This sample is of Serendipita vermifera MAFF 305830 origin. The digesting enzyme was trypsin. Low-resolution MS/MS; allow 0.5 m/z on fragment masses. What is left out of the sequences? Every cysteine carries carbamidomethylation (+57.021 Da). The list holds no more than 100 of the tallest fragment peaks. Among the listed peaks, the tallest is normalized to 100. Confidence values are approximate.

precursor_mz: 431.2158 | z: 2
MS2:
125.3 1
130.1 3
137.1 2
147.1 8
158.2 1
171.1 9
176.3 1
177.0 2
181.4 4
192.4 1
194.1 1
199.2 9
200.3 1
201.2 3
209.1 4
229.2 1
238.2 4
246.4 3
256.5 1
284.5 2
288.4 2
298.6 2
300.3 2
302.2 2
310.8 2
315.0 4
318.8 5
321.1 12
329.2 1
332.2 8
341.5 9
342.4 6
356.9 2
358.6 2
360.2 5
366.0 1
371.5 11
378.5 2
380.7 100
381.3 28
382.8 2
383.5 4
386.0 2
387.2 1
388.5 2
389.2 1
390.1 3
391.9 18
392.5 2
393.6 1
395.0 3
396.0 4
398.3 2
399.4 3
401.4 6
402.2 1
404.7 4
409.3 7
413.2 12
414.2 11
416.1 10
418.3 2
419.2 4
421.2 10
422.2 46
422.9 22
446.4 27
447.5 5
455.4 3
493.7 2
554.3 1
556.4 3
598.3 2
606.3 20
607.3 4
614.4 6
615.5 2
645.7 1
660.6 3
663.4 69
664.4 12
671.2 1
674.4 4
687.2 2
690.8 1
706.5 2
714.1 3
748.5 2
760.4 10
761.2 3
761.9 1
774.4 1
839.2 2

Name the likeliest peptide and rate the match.
TPGCGTLR
Estimated probability: 99%
Other possibilities: n/a

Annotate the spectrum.
171.1 is a2, 199.2 is b2, 238.2 is b3-H2O, 380.7 is y7 2+, 416.1 is b4, 422.2 is precursor-H2O 2+, 446.4 is y4, 447.5 is y4 iso1, 606.3 is y5, 607.3 is y5 iso1, 663.4 is y6, 664.4 is y6 iso1, 760.4 is y7